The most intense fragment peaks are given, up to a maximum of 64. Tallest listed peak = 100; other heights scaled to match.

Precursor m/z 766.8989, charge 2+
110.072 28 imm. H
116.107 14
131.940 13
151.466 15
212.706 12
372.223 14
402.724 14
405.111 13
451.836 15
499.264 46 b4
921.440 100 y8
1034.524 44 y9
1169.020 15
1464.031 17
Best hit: TIFHIAEKGETMR - low, 60%
Precursor neutral mass: 1531.783 Da

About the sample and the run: organism=Nitrososphaera viennensis EN76. Conditions of this sample: strain: EN76; material: cells; treatment: copper limitation (TETA chelator); time: 13 days; extract: TRIzol protein extract. Protein cleavage by trypsin. The mass spectrometer was Q Exactive Plus. These are deconvoluted peaks, so an ion of higher charge, the precursor included, can appear at its 1+ m/z.